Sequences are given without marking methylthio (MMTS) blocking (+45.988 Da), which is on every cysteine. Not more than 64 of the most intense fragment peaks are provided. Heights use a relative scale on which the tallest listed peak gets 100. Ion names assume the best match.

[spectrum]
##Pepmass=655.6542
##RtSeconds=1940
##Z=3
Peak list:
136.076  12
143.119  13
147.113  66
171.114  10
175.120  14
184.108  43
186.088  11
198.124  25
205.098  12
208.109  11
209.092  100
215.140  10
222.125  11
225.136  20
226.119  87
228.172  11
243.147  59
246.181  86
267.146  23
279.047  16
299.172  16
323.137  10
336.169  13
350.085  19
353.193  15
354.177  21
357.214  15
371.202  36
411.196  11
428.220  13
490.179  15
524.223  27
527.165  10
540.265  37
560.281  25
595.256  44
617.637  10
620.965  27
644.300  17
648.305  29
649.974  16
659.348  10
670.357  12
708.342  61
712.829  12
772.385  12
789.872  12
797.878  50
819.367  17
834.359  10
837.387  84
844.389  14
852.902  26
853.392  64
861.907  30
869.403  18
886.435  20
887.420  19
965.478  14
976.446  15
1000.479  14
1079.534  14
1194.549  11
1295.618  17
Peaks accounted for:
  147.113 y(1) +K
  246.181 y(2) +V
  524.223 y(4) +CE
  595.256 y(5) +A
  708.342 y(6) +L
  837.387 y(7) +E
  965.478 y(8) +K
  1079.534 y(9) +N
  540.265 y(9)++
  1194.549 y(10) +D
  1295.618 y(11) +T
  648.305 y(11)++
  712.829 y(12)++ +E
  797.878 y(14)++ +GL
  861.907 y(15)++ +Q
  617.637 y(16)+++ +K
  243.147 b(2) +NK
  371.202 b(3) +Q
  428.220 b(4) +G
  670.357 b(6) +LE
  886.435 b(8) +TD
  1000.479 b(9) +N
  228.172 y(2)-H2O
  357.214 y(3)-H2O
  819.367 y(7)-H2O
  852.902 y(15)-H2O++
  853.392 y(15)-NH3++
  225.136 b(2)-H2O
  226.119 b(2)-NH3
  353.193 b(3)-H2O
  354.177 b(3)-NH3
  411.196 b(4)-NH3
  869.403 b(8)-NH3
  649.974 precursor-NH3+++
  143.119 internal-GL-CO
  171.114 internal-GL
  186.088 internal-QG
  279.047 internal-CE
  299.172 internal-QGL
  350.085 internal-ACE
Candidates, best first:
* NKQGLETDNKELACEVK (99%)
Modifications: only the fixed ones; Precursor mass error: +3.3 ppm; Explained intensity: 71%; Cleavages seen: 15 of 16; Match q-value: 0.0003; Species: Mus musculus; Precursor neutral mass: 1963.941 Da; Stretches of unproven order: C14-E15

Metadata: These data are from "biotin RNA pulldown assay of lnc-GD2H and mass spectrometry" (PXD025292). Organism(s): Mus musculus. Sample conditions: strain: C2C12; material: myoblast cell protein extract; treatment: biotinylated lnc-GD2H RNA pulldown; extract: streptavidin RNA pulldown, excised gel band. The digesting enzyme was trypsin. MS used: Q Exactive.